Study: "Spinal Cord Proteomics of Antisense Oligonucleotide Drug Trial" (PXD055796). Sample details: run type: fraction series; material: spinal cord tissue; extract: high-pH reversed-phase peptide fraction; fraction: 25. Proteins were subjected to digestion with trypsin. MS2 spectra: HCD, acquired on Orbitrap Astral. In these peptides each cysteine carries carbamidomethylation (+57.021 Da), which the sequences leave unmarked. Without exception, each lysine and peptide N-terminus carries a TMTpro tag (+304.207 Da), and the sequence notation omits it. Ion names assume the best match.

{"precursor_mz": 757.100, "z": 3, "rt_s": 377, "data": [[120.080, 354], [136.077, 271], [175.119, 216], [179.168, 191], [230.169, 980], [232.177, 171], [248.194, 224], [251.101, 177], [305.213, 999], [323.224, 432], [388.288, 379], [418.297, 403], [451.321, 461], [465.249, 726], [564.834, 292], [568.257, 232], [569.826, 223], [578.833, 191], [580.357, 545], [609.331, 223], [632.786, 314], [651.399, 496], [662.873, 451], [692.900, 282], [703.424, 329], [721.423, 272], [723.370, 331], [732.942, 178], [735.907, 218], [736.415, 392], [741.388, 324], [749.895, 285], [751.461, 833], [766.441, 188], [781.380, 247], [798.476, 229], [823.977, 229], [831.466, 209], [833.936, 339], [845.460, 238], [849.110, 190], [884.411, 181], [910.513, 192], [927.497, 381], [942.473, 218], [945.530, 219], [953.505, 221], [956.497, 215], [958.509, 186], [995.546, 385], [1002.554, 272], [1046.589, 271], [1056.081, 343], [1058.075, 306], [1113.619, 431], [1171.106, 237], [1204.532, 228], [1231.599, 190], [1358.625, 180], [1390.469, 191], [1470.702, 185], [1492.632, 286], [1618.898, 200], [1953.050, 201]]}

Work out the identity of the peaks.
451.321 = y1 | 580.357 = y2 | 651.399 = y3 | 798.476 = y4 | 945.530 = y5 | 1113.619 = y7 | 465.249 = b1 | 578.833 = b5++ | 662.873 = b7++ | 736.415 = b8++ | 1618.898 = b9 | 845.460 = b10++ | 569.826 = b5-H2O++ | 609.331 = a3 | 120.080 = immonium F | 305.213 = whole tag

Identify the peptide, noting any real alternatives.
CATSKPAFFAEK
Confidence in the match: almost certain, 99%
Other contenders: none

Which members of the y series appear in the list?
y1, y2, y3, y4, y5 and y7.

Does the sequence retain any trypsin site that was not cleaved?
It has none.

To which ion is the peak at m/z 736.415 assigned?
That's b8++ at m/z 736.415, in other words the first 8 residues (CATSKPAF), charge 2+.